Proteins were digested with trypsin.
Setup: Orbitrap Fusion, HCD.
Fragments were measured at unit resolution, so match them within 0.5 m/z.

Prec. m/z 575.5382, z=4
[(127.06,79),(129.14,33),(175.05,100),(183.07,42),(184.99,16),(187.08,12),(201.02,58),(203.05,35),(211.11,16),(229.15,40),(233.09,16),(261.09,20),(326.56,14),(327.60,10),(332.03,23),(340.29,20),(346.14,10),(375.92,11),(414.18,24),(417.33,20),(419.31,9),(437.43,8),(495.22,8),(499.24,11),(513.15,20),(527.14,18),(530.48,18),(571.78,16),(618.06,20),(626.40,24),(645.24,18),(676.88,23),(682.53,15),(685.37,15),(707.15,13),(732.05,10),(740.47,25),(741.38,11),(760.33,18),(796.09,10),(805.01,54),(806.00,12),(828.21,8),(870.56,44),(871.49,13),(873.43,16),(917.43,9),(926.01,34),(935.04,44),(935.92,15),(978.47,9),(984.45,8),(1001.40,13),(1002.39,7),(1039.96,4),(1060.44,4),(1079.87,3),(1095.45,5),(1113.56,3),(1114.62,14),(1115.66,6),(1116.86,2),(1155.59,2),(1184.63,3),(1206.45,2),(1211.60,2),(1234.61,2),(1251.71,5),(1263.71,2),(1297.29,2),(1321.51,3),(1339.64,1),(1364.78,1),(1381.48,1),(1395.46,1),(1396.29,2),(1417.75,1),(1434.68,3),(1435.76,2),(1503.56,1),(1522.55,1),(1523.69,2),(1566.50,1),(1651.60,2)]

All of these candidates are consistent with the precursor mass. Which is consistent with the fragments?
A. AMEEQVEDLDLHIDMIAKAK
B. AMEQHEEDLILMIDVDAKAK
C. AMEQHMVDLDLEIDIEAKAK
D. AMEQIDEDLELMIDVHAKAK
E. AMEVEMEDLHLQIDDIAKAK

Answer: E, AMEVEMEDLHLQIDDIAKAK.

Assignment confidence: very high
Fragment ions:
  346.14 y(3)
  417.33 y(4)
  530.48 y(5)
  645.24 y(6)
  760.33 y(7)
  873.43 y(8)
  437.43 y(8) 2+
  1001.40 y(9)
  1251.71 y(11)
  626.40 y(11) 2+
  1364.78 y(12)
  740.47 y(13) 2+
  805.01 y(14) 2+
  870.56 y(15) 2+
  935.04 y(16) 2+
  203.05 b(2)
  332.03 b(3)
  828.21 b(14) 2+
  129.14 y(1)-H2O
  201.02 y(2)-NH3
  796.09 y(14)-H2O 2+
  926.01 y(16)-H2O 2+
  1039.96 y(18)-H2O 2+
  184.99 b(2)-H2O
  175.05 a(2)
  1114.62 y(10) or y(19) 2+
  1002.39 y(9) isotope